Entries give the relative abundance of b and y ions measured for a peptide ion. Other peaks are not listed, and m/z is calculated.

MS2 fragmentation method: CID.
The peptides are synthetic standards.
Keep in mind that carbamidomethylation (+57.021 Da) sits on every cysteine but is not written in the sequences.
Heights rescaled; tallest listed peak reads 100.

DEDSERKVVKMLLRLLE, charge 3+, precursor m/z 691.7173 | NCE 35
245.077 13 b(2)
261.145 8 y(2)
360.104 4 b(3)
374.229 3 y(3)
378.753 1 y(6)++
444.273 6 y(7)++
447.136 4 b(4)
480.225 19 b(8)++
508.320 18 y(8)++
529.759 14 b(9)++
530.330 19 y(4)
576.178 8 b(5)
593.807 79 b(10)++
607.389 10 y(10)++
643.414 77 y(5)
659.327 20 b(11)++
715.869 18 b(12)++
732.279 4 b(6)
749.487 23 y(12)++
756.498 55 y(6)
772.411 19 b(13)++
850.462 13 b(14)++
857.524 13 y(14)++
860.374 14 b(7)
887.538 100 y(7)
907.004 17 b(15)++
915.037 40 y(15)++
959.443 14 b(8)
963.546 37 b(16)++
979.559 3 y(16)++
1015.633 21 y(8)
1058.511 32 b(9)
1114.702 9 y(9)
1186.606 2 b(10)
1213.770 1 y(10)

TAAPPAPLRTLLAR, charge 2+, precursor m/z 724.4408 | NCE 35
244.129 4 b(3)
246.156 4 y(2)
341.182 3 b(4)
359.240 4 y(3)
438.235 2 b(5)
438.259 2 b(9)++
470.309 5 y(8)++
472.324 6 y(4)
509.272 5 b(6)
554.353 4 y(10)++
573.372 40 y(5)
601.866 8 b(12)++
602.880 100 y(11)++
606.325 3 b(7)
637.385 6 b(13)++
638.398 28 y(12)++
673.917 11 y(13)++
719.409 1 b(8)
729.473 1 y(6)
842.557 6 y(7)
875.510 7 b(9)
939.610 10 y(8)
976.557 5 b(10)
1010.647 2 y(9)
1089.641 6 b(11)
1107.700 7 y(10)
1202.726 11 b(12)
1204.752 8 y(11)
1273.763 38 b(13)
1275.790 1 y(12)

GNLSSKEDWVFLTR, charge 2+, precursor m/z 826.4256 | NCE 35
276.167 11 y(2)
285.156 5 b(3)
372.188 8 b(4)
389.251 16 y(3)
416.196 1 b(8)++
459.220 5 b(5)
509.235 2 b(9)++
533.272 3 y(8)++
536.319 66 y(4)
587.315 6 b(6)
597.319 26 y(9)++
632.304 4 b(11)++
635.388 29 y(5)
640.835 8 y(10)++
684.351 44 y(11)++
688.846 4 b(12)++
716.357 16 b(7)
739.370 3 b(13)++
740.893 40 y(12)++
821.467 41 y(6)
831.384 2 b(8)
936.494 53 y(7)
1017.464 10 b(9)
1065.536 100 y(8)
1116.532 19 b(10)
1193.631 26 y(9)
1263.600 11 b(11)
1280.663 29 y(10)
1367.695 21 y(11)
1376.684 8 b(12)
1477.732 5 b(13)
1480.779 2 y(12)
1594.822 1 y(13)

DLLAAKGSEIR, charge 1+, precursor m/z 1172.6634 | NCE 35
342.202 1 b(3)
413.239 2 b(4)
417.246 1 y(3)
484.277 2 b(5)
504.278 1 y(4)
561.299 4 y(5)
612.372 1 b(6)
669.393 2 b(7)
689.394 2 y(6)
756.425 1 b(8)
760.431 2 y(7)
831.468 2 y(8)
885.468 4 b(9)
944.552 3 y(9)
998.552 3 b(10)
1057.636 100 y(10)

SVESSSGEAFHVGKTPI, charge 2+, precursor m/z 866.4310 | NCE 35
316.150 2 b(3)
330.202 10 y(3)
403.182 2 b(4)
458.297 2 y(4)
485.279 1 y(9)++
490.214 1 b(5)
515.319 15 y(5)
549.801 1 y(10)++
577.246 1 b(6)
578.311 1 y(11)++
609.275 1 b(12)++
614.387 10 y(6)
621.828 2 y(12)++
634.268 2 b(7)
637.786 1 b(13)++
665.344 2 y(13)++
701.833 5 b(14)++
708.859 16 y(14)++
751.446 23 y(7)
752.357 100 b(15)++
763.310 3 b(8)
773.381 19 y(15)++
800.884 9 b(16)++
834.348 11 b(9)
898.515 10 y(8)
969.552 14 y(9)
981.416 6 b(10)
1098.594 5 y(10)
1118.475 24 b(11)
1155.616 14 y(11)
1217.543 55 b(12)
1242.648 11 y(12)
1274.565 9 b(13)
1329.680 6 y(13)
1402.660 32 b(14)
1416.712 6 y(14)
1503.707 18 b(15)
1545.754 3 y(15)

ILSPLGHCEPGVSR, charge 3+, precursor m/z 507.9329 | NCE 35
175.119 1 y(1)
181.113 1 y(3)++
227.175 10 b(2)
258.150 2 y(5)++
262.151 1 y(2)
314.207 4 b(3)
322.672 1 y(6)++
361.219 1 y(3)
402.687 2 y(7)++
418.241 1 y(4)
439.731 1 b(8)++
471.217 5 y(8)++
499.727 2 y(9)++
504.253 1 b(9)++
515.294 2 y(5)
524.344 1 b(5)
552.779 1 b(10)++
556.269 2 y(10)++
581.290 5 b(11)++
581.366 5 b(6)
604.796 10 y(11)++
630.824 1 b(12)++
644.336 1 y(6)
648.312 100 y(12)++
674.340 1 b(13)++
704.854 7 y(13)++
718.425 1 b(7)
804.367 1 y(7)
878.455 1 b(8)
941.426 1 y(8)
998.447 1 y(9)
1007.498 1 b(9)

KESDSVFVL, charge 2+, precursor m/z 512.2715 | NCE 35
231.170 11 y(2)
258.145 1 b(2)
274.122 1 b(5)++
323.656 1 b(6)++
345.177 1 b(3)
378.239 9 y(3)
397.190 12 b(7)++
446.724 100 b(8)++
460.204 1 b(4)
477.307 1 y(4)
547.236 1 b(5)
564.339 1 y(5)
646.304 17 b(6)
679.366 1 y(6)
766.398 1 y(7)
793.373 51 b(7)
892.441 60 b(8)
895.441 1 y(8)

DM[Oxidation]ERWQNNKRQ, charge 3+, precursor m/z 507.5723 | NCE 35
147.076 8 y(1)
152.092 1 y(2)++
216.140 4 y(3)++
263.070 12 b(2)
273.161 11 y(4)++
274.610 1 b(4)++
303.178 24 y(2)
330.183 15 y(5)++
367.650 5 b(5)++
392.112 10 b(3)
394.212 12 y(6)++
431.272 52 y(3)
431.679 52 b(6)++
488.701 32 b(7)++
545.315 36 y(4)
545.722 36 b(8)++
548.213 19 b(4)
565.302 50 y(8)++
609.770 10 b(9)++
629.824 100 y(9)++
659.358 59 y(5)
687.820 83 b(10)++
703.341 12 y(10)++
734.293 13 b(5)
787.417 7 y(6)
862.351 9 b(6)
973.496 2 y(7)
976.394 5 b(7)
1090.437 2 b(8)
1218.532 1 b(9)

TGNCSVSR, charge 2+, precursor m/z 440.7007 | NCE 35
159.076 15 b(2)
175.119 13 y(1)
262.151 53 y(2)
273.119 12 b(3)
304.645 5 y(5)++
361.666 100 y(6)++
390.177 19 y(7)++
433.150 22 b(4)
448.251 68 y(4)
520.182 4 b(5)
608.282 72 y(5)
619.250 10 b(6)
706.282 6 b(7)
722.325 47 y(6)
779.346 13 y(7)

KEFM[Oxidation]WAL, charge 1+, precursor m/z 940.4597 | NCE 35
389.218 4 y(3)
405.213 12 b(3)
536.254 4 y(4)
552.249 24 b(4)
683.322 7 y(5)
738.328 43 b(5)
809.365 100 b(6)
812.365 3 y(6)

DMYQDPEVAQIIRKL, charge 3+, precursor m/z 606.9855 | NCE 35
247.075 5 b(2)
260.197 1 y(2)
265.195 1 y(4)++
410.138 3 b(3)
416.298 1 y(3)
421.285 1 y(7)++
470.819 3 y(8)++
529.382 3 y(4)
535.340 2 y(9)++
538.197 3 b(4)
583.866 15 y(10)++
641.380 13 y(11)++
642.466 7 y(5)
653.224 2 b(5)
705.409 22 y(12)++
750.276 3 b(6)
770.525 2 y(6)
780.380 2 b(13)++
786.941 100 y(13)++
841.562 2 y(7)
844.427 10 b(14)++
852.461 1 y(14)++
879.319 1 b(7)
940.630 1 y(8)
978.387 1 b(8)
1049.424 1 b(9)
1069.673 1 y(9)
1166.726 1 y(10)
1177.483 1 b(10)
1409.811 1 y(12)

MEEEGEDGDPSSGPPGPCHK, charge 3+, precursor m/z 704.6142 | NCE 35
261.090 11 b(2)
271.131 1 y(4)++
284.172 1 y(2)
348.168 1 y(6)++
390.133 6 b(3)
396.695 3 y(7)++
425.205 2 y(8)++
444.202 1 y(3)
468.721 3 y(9)++
512.237 1 y(10)++
519.176 7 b(4)
541.255 2 y(4)
560.764 77 y(11)++
576.197 2 b(5)
598.277 2 y(5)
618.277 5 y(12)++
646.788 21 y(13)++
695.329 9 y(6)
768.823 9 y(15)++
792.382 5 y(7)
797.334 52 y(16)++
820.267 5 b(7)
849.404 4 y(8)
861.855 34 y(17)++
877.288 1 b(8)
926.376 100 y(18)++
936.436 2 y(9)
983.365 4 b(19)++
990.897 26 y(19)++
992.315 25 b(9)
1023.468 1 y(10)
1089.368 1 b(10)
1120.520 9 y(11)
1176.400 1 b(11)
1235.547 1 y(12)
1263.432 1 b(12)
1292.569 1 y(13)
1320.453 1 b(13)
1407.596 1 y(14)
1571.580 1 b(16)

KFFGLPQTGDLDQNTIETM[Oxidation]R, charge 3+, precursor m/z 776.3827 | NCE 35
276.171 2 b(2)
297.176 1 b(5)++
322.154 3 y(2)
333.168 1 y(5)++
345.702 1 b(6)++
383.692 1 y(6)++
409.732 1 b(7)++
423.202 18 y(3)
423.239 18 b(3)
440.713 2 y(7)++
460.255 1 b(8)++
480.261 2 b(4)
504.743 4 y(8)++
546.280 1 b(10)++
552.245 51 y(4)
562.256 4 y(9)++
593.345 100 b(5)
602.822 8 b(11)++
618.798 3 y(10)++
660.335 10 b(12)++
665.329 33 y(5)
676.312 2 y(11)++
690.397 2 b(6)
704.822 7 y(12)++
724.364 17 b(13)++
755.346 25 y(13)++
766.376 20 y(6)
781.386 1 b(14)++
818.456 10 b(7)
819.375 5 y(14)++
831.910 24 b(15)++
867.902 100 y(15)++
880.419 30 y(7)
888.452 19 b(16)++
919.504 6 b(8)
924.444 2 y(16)++
952.955 27 y(17)++
952.973 27 b(17)++
976.525 3 b(9)
1003.497 4 b(18)++
1008.478 8 y(8)
1026.489 6 y(18)++
1077.015 3 b(19)++
1091.552 10 b(10)
1100.023 3 y(19)++
1123.505 9 y(9)
1204.636 7 b(11)
1236.589 1 y(10)
1319.663 7 b(12)
1351.616 1 y(11)
1408.637 1 y(12)
1447.722 3 b(13)
1509.685 1 y(13)
1561.765 1 b(14)

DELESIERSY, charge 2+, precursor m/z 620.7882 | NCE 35
182.081 9 y(1)
245.077 39 b(2)
269.113 47 y(2)
334.174 1 y(5)++
358.161 29 b(3)
377.690 1 y(6)++
425.214 47 y(3)
442.211 1 y(7)++
487.203 67 b(4)
498.753 29 y(8)++
530.251 37 b(9)++
554.257 96 y(4)
563.275 1 y(9)++
574.235 16 b(5)
667.341 31 y(5)
687.320 21 b(6)
754.373 100 y(6)
816.362 20 b(7)
883.416 55 y(7)
972.463 97 b(8)
996.500 25 y(8)
1059.495 57 b(9)
1125.542 1 y(9)